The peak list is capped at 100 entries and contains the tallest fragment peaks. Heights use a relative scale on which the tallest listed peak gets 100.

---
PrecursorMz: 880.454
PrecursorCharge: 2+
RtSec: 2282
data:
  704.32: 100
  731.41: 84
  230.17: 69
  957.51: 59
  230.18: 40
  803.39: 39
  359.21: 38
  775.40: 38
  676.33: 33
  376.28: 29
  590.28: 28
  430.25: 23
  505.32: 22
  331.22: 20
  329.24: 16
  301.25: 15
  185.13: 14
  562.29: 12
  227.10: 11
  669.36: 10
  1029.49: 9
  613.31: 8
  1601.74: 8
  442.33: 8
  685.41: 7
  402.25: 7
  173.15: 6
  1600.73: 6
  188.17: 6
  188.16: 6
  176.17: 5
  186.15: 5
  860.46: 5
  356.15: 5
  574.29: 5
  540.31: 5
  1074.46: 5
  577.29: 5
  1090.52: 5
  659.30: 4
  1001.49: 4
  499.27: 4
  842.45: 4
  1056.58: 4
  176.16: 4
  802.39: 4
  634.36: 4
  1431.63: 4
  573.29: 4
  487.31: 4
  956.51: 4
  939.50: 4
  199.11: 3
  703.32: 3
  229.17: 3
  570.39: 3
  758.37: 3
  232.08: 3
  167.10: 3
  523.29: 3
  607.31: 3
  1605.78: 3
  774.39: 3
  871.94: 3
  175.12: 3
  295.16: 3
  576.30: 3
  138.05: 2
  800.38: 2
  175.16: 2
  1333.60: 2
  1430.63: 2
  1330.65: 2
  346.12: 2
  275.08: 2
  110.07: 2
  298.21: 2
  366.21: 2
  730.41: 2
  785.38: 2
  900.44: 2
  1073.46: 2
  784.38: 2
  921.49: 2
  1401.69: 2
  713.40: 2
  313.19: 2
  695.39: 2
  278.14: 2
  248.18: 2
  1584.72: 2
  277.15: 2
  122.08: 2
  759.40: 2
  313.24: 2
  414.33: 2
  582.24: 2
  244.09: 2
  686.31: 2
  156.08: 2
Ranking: {"[+229.1629]-EAC[+57.0215]NVPEPEEK[+229.1629]": "99%"}
Formula: C69[13C]8H124N16[15N]2O26S; Explained intensity: 70%; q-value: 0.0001
Ion assignments: 199.11 (PE-CO internal), 227.10 (PE internal), 230.17 (cleaved tag), 232.08 (AC[+57.0215] internal), 275.08 (C[+57.0215]N internal), 331.22 (a(1)), 346.12 (AC[+57.0215]N internal), 356.15 (EPE internal), 359.21 (b(1)), 376.28 (y(1)), 402.25 (a(2)), 430.25 (b(2)), 487.31 (y(2)-H2O), 505.32 (y(2)), 562.29 (a(3)), 577.29 (y(8)-NH3++), 582.24 (PEPEE internal), 590.28 (b(3)), 634.36 (y(3)), 676.33 (a(4)), 686.31 (b(4)-H2O), 704.32 (b(4)), 713.40 (y(4)-H2O), 731.41 (y(4)), 775.40 (a(5)), 785.38 (b(5)-H2O), 803.39 (b(5)), 842.45 (y(5)-H2O), 860.46 (y(5)), 871.94 (parent-NH3++), 900.44 (b(6)), 939.50 (y(6)-H2O), 957.51 (y(6)), 1001.49 (a(7)), 1029.49 (b(7)), 1056.58 (y(7)), 1330.65 (y(9)), 1401.69 (y(10))

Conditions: organism=Homo sapiens. Sample details: run type: fraction series; material: cells; fraction: 1. Proteolysis was carried out with trypsin. The fragmentation method was HCD, and the measurements were made on Q Exactive HF.